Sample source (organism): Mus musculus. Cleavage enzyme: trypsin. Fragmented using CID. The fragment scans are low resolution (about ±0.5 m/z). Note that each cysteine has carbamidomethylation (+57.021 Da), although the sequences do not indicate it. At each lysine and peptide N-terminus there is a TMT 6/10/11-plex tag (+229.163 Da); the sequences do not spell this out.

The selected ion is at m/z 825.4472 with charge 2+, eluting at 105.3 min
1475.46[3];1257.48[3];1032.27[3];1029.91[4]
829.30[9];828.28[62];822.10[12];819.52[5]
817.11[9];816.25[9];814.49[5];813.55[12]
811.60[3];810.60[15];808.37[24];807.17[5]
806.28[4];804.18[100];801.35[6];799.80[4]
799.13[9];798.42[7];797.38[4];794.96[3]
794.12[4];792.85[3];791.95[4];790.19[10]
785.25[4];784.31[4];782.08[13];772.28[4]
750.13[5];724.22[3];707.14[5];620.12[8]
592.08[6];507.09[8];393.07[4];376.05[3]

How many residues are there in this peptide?
A total of 12 residues.

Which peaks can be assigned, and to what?
b5-H2O (804.18); y7 (828.28); b5 (822.10); p-NH3²⁺ (817.11); p-H2O²⁺ (816.25); y7 iso1 (829.30); b3 (620.12); b2 (507.09); a3 (592.08); b4 (707.14); b1 (393.07); a5 (794.12); y11 (1257.48); b11 (1475.46); b7 (1032.27)

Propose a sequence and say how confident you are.
YNISDPLMALQR - 99%

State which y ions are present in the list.
y7 and y11.

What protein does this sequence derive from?
CTTNBP2 N-terminal-like protein (Cttnbp2nl, Q99LJ0), residues 48 to 59.

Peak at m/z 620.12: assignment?
At m/z 620.12: b3, corresponding to the first 3 residues (YNI), charge 1+.

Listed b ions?
b1, b2, b3, b4, b5, b7 and b11.